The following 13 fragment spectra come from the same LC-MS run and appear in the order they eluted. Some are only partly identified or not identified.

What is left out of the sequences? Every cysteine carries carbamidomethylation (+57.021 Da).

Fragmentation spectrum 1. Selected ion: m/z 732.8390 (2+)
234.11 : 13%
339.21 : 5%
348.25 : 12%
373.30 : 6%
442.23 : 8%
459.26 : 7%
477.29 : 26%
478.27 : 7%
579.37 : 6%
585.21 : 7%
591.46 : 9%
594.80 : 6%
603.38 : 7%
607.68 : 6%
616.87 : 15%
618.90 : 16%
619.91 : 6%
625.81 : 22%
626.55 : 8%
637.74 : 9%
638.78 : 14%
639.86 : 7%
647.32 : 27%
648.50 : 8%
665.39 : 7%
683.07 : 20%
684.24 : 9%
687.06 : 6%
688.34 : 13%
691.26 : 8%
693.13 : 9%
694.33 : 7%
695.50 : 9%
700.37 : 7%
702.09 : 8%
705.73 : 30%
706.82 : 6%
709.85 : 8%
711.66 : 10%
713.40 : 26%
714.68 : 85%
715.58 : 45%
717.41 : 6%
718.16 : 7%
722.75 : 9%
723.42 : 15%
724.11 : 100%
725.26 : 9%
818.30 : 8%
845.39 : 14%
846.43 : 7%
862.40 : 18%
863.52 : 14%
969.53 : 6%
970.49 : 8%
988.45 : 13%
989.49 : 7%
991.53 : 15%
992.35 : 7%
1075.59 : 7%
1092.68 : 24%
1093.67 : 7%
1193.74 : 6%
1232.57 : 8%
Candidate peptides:
1) VDGTTQ(+0.98)QSGIENSK	85%
2) VDGTTQQ(+0.98)SGIENSK	10%
Same sequence; the site is what is uncertain.
Error: -7.2 ppm | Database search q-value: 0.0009 | Stretches of unproven order: V1-D2, Q7-S8, G9-I10, S13-K14
Assignments for the first candidate:
ion	m/z
y(2)	234.11
y(3)	348.25
y(4)	477.29
y(6)	647.32
y(8)	862.40
y(9)	991.53
y(10)	1092.68
y(11)	1193.74
y(12)^2+	625.81
b(4)	373.30
b(6)	603.38
b(8)	818.30
b(10)	988.45
y(4)-H2O	459.26
y(7)-NH3	717.41
y(8)-NH3	845.39
y(10)-NH3	1075.59
y(12)-H2O	1232.57
b(6)-H2O	585.21
b(7)-H2O	713.40
b(10)-H2O	970.49
prec-H2O^2+	724.11
y(4) M+1	478.27
y(6) M+1	648.50
y(8)-NH3 M+1	846.43
b(10) M+1	989.49
y(9) M+1	992.35
y(10) M+1	1093.67

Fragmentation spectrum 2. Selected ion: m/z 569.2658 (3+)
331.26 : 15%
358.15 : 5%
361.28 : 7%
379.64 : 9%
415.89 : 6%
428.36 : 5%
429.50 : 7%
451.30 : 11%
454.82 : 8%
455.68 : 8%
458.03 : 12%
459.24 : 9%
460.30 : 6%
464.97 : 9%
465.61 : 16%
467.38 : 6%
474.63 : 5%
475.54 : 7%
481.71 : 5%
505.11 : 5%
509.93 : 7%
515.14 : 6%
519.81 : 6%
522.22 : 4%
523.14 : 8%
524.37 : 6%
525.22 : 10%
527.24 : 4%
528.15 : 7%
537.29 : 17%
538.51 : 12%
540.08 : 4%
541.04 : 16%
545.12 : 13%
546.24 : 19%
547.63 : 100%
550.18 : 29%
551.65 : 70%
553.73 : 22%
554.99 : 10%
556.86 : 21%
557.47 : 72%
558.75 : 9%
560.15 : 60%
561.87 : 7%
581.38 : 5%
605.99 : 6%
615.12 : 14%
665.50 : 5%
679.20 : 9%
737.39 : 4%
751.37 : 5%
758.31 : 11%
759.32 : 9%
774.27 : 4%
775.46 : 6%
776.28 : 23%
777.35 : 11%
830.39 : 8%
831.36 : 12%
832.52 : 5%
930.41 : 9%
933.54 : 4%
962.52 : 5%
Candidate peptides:
1) ADGN(+0.98)SVTQGVDTTQPSK	75%
2) another sequence or form	25%
Assignments:
ion	m/z
y(5)	560.15
y(7)	776.28
y(11)^2+	581.38
b(6)	545.12
b(8)	774.27
b(9)	831.36
b(10)	930.41
b(10)^2+	465.61
y(7)-H2O	758.31
b(6)-NH3	528.15
b(14)-H2O^2+	679.20
y(3) or y(6)^2+	331.26
y(7) M+1	777.35
b(9) M+1	832.52

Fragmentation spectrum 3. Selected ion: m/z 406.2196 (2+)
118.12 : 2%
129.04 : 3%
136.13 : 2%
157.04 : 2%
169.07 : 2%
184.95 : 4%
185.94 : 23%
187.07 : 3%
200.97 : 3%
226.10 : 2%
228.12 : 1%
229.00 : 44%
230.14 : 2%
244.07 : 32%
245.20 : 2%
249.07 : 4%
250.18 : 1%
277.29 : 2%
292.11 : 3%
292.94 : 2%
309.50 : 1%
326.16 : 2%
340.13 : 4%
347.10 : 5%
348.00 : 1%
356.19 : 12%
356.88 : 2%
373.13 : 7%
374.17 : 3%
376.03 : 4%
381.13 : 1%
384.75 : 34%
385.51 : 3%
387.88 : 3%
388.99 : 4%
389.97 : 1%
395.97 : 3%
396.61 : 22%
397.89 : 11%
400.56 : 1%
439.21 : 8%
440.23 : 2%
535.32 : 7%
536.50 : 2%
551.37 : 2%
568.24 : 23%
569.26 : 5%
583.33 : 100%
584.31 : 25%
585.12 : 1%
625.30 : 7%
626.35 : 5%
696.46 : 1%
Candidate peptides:
1) (+43.01)-GQPLEPK	90%
Error: +1.3 ppm | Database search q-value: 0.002 | Stretches of unproven order: G1-Q2, P3-L4, P6-K7
Assignments:
ion	m/z
y(2)	244.07
y(3)	373.13
y(5)	583.33
y(5)^2+	292.11
b(2)	229.00
b(4)	439.21
b(5)	568.24
y(1)-H2O	129.04
a(2)	200.97
y(6)^2+ or y(3)-NH3	356.19
b(4) M+1	440.23
b(5) M+1	569.26
y(5) M+1	584.31

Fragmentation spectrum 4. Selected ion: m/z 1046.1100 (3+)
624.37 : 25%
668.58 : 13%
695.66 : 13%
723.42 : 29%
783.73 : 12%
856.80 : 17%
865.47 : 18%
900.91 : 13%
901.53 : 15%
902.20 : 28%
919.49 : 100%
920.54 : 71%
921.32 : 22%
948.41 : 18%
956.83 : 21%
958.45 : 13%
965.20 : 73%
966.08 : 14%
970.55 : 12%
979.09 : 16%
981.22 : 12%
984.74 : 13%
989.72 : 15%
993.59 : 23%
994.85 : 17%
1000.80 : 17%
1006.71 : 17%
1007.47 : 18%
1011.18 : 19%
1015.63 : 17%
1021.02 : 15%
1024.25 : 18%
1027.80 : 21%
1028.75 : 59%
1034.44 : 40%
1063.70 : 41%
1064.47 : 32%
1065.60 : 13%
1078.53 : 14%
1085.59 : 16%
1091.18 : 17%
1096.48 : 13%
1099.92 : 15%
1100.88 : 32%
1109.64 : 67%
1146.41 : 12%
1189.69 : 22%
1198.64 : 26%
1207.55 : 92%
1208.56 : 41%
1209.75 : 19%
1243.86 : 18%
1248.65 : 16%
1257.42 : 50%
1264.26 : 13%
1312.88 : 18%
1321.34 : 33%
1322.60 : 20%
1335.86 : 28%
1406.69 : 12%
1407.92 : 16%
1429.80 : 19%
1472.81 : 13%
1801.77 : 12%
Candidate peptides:
1) SDEYN(+0.98)SHDEYTCQ(+0.98)VAQGSGSPVVQSFSR	75%
2) SDEYN(+0.98)SHDEYTCQVAQ(+0.98)GSGSPVVQSFSR	5%
3) SDEYN(+0.98)SHDEYTCQVAQGSGSPVVQSFSR as its M+1 isotope	5%
4) another sequence or form	15%
Assignments for the first candidate:
ion	m/z
y(5)	624.37
y(6)	723.42
y(8)	919.49
y(9)	1006.71
y(10)	1063.70
y(13)	1335.86
y(13)^2+	668.58
y(14)	1406.69
y(18)^2+	948.41
y(23)^2+	1264.26
y(26)^3+	979.09
b(9)	1078.53
b(15)	1801.77
b(16)^2+	965.20
b(20)^2+	1109.64
b(23)^2+	1257.42
b(24)^2+	1321.34
y(12)-H2O	1189.69
b(22)-H2O^2+	1198.64
b(27)-H2O^2+	1472.81
b(15)^2+ or y(8)-H2O	901.53
y(12) or b(22)^2+	1207.55
y(8) M+1	920.54

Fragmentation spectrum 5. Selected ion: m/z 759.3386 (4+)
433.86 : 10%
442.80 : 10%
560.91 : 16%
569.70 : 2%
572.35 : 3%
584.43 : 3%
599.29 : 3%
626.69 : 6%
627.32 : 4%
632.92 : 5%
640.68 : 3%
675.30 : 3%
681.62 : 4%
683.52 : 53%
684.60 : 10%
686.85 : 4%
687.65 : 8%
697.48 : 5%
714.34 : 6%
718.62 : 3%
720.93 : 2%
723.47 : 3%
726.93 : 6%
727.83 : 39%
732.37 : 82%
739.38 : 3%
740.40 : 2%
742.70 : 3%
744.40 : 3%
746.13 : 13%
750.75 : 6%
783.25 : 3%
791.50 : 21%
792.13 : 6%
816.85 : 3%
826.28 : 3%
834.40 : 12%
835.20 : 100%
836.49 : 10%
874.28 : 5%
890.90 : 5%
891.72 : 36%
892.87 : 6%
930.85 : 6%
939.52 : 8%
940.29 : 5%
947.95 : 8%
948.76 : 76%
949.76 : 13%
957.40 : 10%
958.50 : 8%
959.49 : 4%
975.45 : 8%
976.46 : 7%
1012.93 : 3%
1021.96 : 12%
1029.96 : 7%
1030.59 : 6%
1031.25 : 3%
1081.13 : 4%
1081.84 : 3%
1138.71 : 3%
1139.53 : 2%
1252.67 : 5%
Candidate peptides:
1) TPQNSADCTYNLSSTLTLTSTQYN(+0.98)SHK as its M+1 isotope	55%
2) TPQNSADCTYNLSSTLTLTSTQ(+0.98)YNSHK as its M+1 isotope	15%
3) TPQNSADCTYN(+0.98)LSSTLTLTSTQ(+0.98)YNSHK	5%
4) TPQNSADCTYN(+0.98)LSSTLTLTSTQYN(+0.98)SHK	5%
5) another sequence or form	20%
Assignments for the first candidate:
ion	m/z
y(14)^2+	791.50
y(15)^2+	835.20
y(16)^2+	891.72
y(17)^2+	948.76
y(18)^2+	1029.96
y(22)^3+	836.49
b(6)	599.29
b(7)	714.34
b(8)	874.28
b(9)	975.45
b(11)	1252.67
b(12)^2+	683.52
b(13)^2+	726.93
y(17)-H2O^2+	939.52
b(9)-H2O	957.40

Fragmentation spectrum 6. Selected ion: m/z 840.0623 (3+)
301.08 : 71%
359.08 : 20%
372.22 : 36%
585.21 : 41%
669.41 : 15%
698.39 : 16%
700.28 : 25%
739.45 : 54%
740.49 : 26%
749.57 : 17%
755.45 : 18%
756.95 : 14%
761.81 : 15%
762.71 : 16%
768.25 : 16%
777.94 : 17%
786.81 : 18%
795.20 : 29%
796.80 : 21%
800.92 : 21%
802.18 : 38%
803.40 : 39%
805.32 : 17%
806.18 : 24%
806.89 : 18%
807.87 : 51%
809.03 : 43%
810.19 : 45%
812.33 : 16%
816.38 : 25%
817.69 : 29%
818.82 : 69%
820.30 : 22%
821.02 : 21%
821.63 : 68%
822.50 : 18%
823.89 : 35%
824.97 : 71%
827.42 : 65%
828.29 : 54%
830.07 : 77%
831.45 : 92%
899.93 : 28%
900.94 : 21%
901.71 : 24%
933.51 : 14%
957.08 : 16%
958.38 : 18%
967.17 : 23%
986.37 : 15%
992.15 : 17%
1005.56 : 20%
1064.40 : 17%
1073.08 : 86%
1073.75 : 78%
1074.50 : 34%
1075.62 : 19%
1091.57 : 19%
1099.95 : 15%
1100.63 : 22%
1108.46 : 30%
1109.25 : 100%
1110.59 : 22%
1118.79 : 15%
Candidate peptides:
1) EEMSQ(+0.98)LTGQNSGDVN(+0.98)VEINVAPGK	25%
2) EEMSQLTGQN(+0.98)SGDVN(+0.98)VEINVAPGK	15%
3) EEMSQLTGQ(+0.98)NSGDVN(+0.98)VEINVAPGK	15%
4) EEMSQLTGQN(+0.98)SGDVNVEINVAPGK as its M+1 isotope	10%
5) another sequence or form	35%
Assignments for the first candidate:
ion	m/z
y(3)	301.08
y(4)	372.22
y(6)	585.21
y(7)	698.39
y(8)	827.42
y(14)^2+	700.28
y(16)^2+	821.63
y(19)^2+	957.08
b(7)	820.30
b(14)^2+	739.45
b(15)^2+	796.80
b(20)^2+	1073.75
b(21)^2+	1109.25
b(18)-H2O^2+	958.38
b(21)-H2O^2+	1100.63

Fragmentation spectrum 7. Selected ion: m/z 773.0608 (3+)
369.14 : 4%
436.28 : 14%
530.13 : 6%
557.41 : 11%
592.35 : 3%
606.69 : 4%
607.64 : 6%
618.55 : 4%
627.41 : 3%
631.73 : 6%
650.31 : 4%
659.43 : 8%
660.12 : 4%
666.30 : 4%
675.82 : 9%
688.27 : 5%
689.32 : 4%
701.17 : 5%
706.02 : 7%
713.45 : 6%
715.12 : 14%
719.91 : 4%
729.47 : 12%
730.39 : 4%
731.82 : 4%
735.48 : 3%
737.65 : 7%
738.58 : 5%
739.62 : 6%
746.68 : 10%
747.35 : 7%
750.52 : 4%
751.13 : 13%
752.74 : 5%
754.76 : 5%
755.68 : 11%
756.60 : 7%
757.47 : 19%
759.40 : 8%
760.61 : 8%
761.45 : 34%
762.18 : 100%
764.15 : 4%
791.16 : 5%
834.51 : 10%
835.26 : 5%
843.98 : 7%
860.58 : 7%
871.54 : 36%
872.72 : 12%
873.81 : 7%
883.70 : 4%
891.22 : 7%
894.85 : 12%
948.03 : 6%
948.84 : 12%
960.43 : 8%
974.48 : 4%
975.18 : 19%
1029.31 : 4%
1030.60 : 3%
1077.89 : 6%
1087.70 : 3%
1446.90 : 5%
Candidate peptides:
1) ADIVMTQTP(+15.99)ASVSEPVGGTVTIK	35%
2) another sequence or form	65%
Assignments:
ion	m/z
y(6)	618.55
y(9)	871.54
y(9)^2+	436.28
y(11)	1087.70
y(15)^2+	729.47
y(17)^2+	843.98
y(18)^2+	894.85
b(7)	759.40
b(8)	860.58
b(13)^2+	659.43
b(14)	1446.90
y(8)-NH3	757.47
b(11)-H2O^2+	557.41
b(14)-H2O^2+	715.12
y(9) M+1	872.72

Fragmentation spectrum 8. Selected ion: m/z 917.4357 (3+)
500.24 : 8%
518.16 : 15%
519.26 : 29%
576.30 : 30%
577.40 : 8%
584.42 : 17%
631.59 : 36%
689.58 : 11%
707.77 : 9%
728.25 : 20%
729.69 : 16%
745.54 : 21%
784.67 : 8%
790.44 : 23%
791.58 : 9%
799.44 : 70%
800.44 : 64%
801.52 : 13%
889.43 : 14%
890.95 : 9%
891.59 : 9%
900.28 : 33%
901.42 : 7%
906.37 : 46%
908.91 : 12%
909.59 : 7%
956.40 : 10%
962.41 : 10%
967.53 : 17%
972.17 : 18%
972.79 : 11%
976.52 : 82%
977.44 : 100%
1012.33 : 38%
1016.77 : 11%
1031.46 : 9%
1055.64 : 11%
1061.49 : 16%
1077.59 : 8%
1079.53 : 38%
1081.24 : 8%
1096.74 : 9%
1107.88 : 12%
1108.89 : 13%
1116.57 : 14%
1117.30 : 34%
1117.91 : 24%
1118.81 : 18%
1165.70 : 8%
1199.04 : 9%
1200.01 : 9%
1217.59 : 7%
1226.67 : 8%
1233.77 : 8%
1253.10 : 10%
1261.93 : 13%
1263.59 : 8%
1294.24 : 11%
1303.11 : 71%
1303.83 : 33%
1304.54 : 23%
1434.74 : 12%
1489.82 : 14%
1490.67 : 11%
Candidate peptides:
1) AP(+15.99)SVFPLAPCCGDTPSSTVTLGCLVK	35%
2) another sequence or form	65%
Assignments:
ion	m/z
y(4)	519.26
y(5)	576.30
y(7)	790.44
y(8)	889.43
y(10)	1077.59
y(12)^2+	631.59
y(18)^2+	976.52
y(19)^2+	1012.33
y(21)^2+	1117.30
b(5)	518.16
b(7)	728.25
b(8)	799.44
b(14)^2+	745.54
b(20)^2+	1031.46
b(22)^2+	1116.57
b(24)^2+	1253.10
y(18)-H2O^2+	967.53
b(5)-H2O	500.24
b(19)-H2O^2+	972.17
y(5) M+1	577.40
y(7) M+1	791.58

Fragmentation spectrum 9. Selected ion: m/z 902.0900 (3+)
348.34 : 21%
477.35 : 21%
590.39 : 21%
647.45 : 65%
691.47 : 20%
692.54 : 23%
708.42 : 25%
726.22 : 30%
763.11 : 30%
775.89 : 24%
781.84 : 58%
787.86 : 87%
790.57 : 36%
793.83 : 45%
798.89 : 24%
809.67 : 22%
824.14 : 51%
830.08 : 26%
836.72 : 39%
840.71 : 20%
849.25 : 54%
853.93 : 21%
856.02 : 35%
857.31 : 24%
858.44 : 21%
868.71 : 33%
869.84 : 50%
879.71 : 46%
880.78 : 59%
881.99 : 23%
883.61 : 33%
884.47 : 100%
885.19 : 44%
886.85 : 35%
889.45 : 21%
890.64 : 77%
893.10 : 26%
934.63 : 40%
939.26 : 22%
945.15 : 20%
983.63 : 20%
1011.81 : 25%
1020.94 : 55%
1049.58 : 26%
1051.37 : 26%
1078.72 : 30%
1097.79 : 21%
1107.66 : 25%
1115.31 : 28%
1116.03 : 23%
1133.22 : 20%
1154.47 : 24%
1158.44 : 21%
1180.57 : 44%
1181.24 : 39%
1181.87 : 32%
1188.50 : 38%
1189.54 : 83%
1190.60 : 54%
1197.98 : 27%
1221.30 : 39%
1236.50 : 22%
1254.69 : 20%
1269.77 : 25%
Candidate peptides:
1) YFP(+15.99)DVTVTWEVDGTTQTTGIENSK	55%
2) YFPDVTVTW(+15.99)EVDGTTQTTGIENSK	5%
3) another sequence or form	40%
Same sequence; the site is what is uncertain.
Assignments for the first candidate:
ion	m/z
y(3)	348.34
y(4)	477.35
y(5)	590.39
y(6)	647.45
y(8)	849.25
y(10)	1078.72
y(15)^2+	790.57
y(16)^2+	883.61
y(18)^2+	983.63
y(22)^2+	1197.98
b(8)	939.26
b(10)	1254.69
b(9)-H2O	1107.66
y(14)^2+ or b(12)-H2O^2+	726.22

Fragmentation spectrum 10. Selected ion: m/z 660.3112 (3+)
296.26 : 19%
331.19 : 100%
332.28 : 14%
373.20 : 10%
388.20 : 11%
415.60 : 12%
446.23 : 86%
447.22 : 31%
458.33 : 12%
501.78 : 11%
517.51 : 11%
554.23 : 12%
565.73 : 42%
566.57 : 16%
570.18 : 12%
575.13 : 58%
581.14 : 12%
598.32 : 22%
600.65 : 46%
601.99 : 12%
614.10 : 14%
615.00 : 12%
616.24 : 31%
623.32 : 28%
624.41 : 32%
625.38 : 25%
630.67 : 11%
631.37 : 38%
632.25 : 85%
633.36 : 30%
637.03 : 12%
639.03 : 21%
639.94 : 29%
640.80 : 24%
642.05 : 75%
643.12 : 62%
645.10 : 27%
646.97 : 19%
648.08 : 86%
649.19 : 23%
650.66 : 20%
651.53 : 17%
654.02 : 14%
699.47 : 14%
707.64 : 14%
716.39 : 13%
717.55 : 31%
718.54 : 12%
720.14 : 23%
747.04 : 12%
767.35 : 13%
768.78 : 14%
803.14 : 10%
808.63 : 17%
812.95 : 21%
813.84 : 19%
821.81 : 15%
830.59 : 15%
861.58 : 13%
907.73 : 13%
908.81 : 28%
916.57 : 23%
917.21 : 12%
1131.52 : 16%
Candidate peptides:
1) SWDTNLIECNLDQELK as its M+1 isotope	40%
2) SWDTNLIECN(+0.98)LDQELK	10%
3) another sequence or form	50%
A deamidated peptide is hard to tell from a heavier isotope of the unmodified one.
Assignments for the first candidate:
ion	m/z
y(5)	632.25
y(9)^2+	575.13
y(10)^2+	631.37
b(6)	717.55
b(7)	830.59
b(15)^2+	916.57
y(5) M+1	633.36
b(6) M+1	718.54

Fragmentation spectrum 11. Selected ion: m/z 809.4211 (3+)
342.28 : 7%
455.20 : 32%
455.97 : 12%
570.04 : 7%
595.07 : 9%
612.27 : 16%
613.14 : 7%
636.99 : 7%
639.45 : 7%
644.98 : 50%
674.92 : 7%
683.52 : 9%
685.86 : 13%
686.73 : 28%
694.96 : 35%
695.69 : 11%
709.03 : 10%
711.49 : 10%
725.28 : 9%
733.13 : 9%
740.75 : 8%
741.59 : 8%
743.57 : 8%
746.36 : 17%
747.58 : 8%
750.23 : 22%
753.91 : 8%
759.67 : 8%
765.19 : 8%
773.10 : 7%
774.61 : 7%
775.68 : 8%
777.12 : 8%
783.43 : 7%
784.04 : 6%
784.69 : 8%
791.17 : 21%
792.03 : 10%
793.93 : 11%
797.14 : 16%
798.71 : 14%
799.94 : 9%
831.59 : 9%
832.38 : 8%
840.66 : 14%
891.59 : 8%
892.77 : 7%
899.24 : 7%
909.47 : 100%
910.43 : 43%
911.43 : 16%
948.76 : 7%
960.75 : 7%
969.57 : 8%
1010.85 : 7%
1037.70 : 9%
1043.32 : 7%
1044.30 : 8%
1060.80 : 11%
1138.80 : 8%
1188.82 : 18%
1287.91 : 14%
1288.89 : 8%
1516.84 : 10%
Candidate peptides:
1) LLDFGSLSNLQVTQPTVGM(+15.99)NFK as its M+1 isotope	85%
2) another sequence or form	15%
Stretches of unproven order: L1-D3, F4-L7, N9-L10, P15-T16, G18-K22
Assignments:
ion	m/z
y(5)	612.27
y(6)	711.49
y(8)	909.47
y(8)^2+	455.20
y(9)	1037.70
y(10)	1138.80
y(10)^2+	570.04
y(12)^2+	683.52
y(14)^2+	797.14
y(15)^2+	840.66
b(3)	342.28
b(7)	746.36
b(10)	1060.80
b(11)	1188.82
b(11)^2+	595.07
b(12)	1287.91
b(13)^2+	694.96
b(14)	1516.84
y(8)-H2O	891.59
y(15)-H2O^2+	831.59
b(13)-H2O^2+	685.86
b(14)-H2O^2+	750.23
b(15)-H2O^2+	798.71
y(5) M+1	613.14
y(8) M+1	910.43
b(12) M+1	1288.89

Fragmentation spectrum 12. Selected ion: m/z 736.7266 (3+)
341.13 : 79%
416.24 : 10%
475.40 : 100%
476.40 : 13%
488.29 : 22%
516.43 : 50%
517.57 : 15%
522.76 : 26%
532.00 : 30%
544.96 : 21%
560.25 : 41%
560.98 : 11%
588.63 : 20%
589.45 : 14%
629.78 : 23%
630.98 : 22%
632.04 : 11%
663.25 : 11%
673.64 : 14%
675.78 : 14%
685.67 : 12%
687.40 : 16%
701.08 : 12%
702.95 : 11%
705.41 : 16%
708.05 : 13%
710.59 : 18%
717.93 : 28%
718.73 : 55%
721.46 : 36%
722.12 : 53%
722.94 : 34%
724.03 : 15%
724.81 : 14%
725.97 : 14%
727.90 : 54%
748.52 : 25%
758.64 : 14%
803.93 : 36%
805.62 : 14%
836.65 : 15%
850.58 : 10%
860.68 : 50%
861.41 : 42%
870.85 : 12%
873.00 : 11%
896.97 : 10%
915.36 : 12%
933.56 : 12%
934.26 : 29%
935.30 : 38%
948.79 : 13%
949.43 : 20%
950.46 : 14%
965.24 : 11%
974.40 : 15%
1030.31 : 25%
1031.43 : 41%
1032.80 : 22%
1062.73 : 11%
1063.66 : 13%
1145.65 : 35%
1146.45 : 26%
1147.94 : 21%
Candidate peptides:
1) M(+15.99)KVPYLNSLLPPFSDDKVK as its M+1 isotope	50%
2) M(+15.99)KVPYLN(+0.98)SLLPPFSDDKVK	20%
3) MKVP(+15.99)YLN(+0.98)SLLPPFSDDKVK	15%
Assignments for the first candidate:
ion	m/z
y(8)	935.30
y(10)	1145.65
y(11)^2+	629.78
y(12)^2+	673.64
b(6)	748.52
b(8)	949.43
b(8)^2+	475.40
b(9)	1062.73
b(9)^2+	532.00
b(10)^2+	588.63
b(12)^2+	685.67
b(18)^2+	1031.43
b(8) M+1	950.46

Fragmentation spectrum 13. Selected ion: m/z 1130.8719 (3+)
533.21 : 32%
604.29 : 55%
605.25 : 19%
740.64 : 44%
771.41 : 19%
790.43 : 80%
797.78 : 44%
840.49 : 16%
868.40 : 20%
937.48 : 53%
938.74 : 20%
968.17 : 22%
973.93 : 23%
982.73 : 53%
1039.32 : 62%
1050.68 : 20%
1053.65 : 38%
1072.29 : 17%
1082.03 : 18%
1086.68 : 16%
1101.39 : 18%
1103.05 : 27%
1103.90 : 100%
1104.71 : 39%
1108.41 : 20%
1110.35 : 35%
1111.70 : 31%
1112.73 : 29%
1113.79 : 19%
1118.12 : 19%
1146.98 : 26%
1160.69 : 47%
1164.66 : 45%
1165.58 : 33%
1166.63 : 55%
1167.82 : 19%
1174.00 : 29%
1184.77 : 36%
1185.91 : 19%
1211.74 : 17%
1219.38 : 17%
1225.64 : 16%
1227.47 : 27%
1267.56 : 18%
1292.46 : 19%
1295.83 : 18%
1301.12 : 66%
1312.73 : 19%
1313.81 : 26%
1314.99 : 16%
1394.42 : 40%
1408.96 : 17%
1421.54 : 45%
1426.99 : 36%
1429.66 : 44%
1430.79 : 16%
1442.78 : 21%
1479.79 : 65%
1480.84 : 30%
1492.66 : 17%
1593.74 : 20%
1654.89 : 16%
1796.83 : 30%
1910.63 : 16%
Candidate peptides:
1) ATYATSDFTLLELNNAANPAFN(+0.98)LFWAGWDR	30%
2) ATYATSDFTLLELNNAAN(+0.98)PAFNLFWAGWDR	25%
3) ATYATSDFTLLELNN(+0.98)AANPAFNLFWAGWDR	20%
4) ATYATSDFTLLELN(+0.98)NAANPAFNLFWAGWDR	20%
Same sequence; the site is what is uncertain.
Assignments for the first candidate:
ion	m/z
y(4)	533.21
y(5)	604.29
y(6)	790.43
y(7)	937.48
y(8)	1050.68
y(10)	1312.73
y(17)^2+	982.73
y(19)^2+	1103.90
y(20)^2+	1160.69
y(22)^2+	1267.56
y(26)^2+	1492.66
b(11)	1184.77
b(12)	1313.81
b(13)	1426.99
b(15)	1654.89
b(17)	1796.83
b(23)^2+	1227.47
b(24)^2+	1301.12
b(25)^2+	1394.42
b(26)^2+	1429.66
b(11)-H2O	1166.63
y(5) M+1	605.25
b(11)-H2O M+1	1167.82
b(11) M+1	1185.91
b(12) M+1	1314.99

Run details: The biological source of the sample is Mus musculus. The sample: material: brain cortex; time: embryonic day 18. Digest: trypsin. Instrument used: Orbitrap Exploris 480. Fragmentation used: CID. Fragment tolerance: 0.5 m/z.